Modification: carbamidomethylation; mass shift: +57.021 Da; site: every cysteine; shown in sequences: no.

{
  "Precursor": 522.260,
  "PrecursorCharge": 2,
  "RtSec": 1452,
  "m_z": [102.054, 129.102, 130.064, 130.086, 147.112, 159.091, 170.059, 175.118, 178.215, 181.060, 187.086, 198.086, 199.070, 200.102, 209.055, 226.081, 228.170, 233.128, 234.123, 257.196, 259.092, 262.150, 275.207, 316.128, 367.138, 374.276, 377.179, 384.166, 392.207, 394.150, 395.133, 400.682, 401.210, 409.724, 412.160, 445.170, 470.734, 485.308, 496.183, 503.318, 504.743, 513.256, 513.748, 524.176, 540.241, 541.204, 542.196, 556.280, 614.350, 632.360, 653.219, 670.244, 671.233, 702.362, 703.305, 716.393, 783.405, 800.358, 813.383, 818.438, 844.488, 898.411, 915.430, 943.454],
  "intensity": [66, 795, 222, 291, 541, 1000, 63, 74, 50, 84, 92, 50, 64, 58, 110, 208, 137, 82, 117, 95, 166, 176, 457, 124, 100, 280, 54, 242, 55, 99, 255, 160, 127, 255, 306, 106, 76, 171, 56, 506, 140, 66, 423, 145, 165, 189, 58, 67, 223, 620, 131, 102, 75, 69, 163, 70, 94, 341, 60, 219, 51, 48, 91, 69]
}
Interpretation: [Glu->pyro-Glu]-ENWEEVKK, probability 0.75 or anything else, probability 0.25
Annotation: 159.091 -> imm(W) | 129.102 -> y1-H2O | 632.360 -> y5 | 147.112 -> y1 | 503.318 -> y4 | 275.207 -> y2 | 513.748 -> prec-NH3^2 | 412.160 -> b3 | 130.086 -> y1-NH3 | 374.276 -> y3 | 395.133 -> b3-NH3 | 409.724 -> y6^2 | 384.166 -> a3 | 614.350 -> y5-H2O | 818.438 -> y6 | 226.081 -> b2 | 541.204 -> b4 | 485.308 -> y4-H2O | 259.092 -> int. EE | 524.176 -> b4-NH3 | 228.170 -> int. VK | 653.219 -> b5-NH3 | 401.210 -> y6-NH3^2 | 316.128 -> int. WE | 209.055 -> b2-NH3 | 445.170 -> int. WEE | 670.244 -> b5 | 394.150 -> b3-H2O | 257.196 -> y2-H2O | 102.054 -> imm(E) | 513.256 -> prec-H2O^2 | 198.086 -> a2

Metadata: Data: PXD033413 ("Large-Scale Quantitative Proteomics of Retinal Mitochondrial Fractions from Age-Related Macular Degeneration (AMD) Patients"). Derived from Homo sapiens. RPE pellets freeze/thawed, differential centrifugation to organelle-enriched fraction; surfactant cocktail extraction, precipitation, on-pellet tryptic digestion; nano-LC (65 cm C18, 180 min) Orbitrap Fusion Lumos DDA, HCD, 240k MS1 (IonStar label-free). The sample: material: retinal pigment epithelium, organelle-enriched fraction; clinical group: no AMD (Minnesota Grading System stage 1). The protease used was trypsin. The experiment used Orbitrap Fusion Lumos as its mass spectrometer.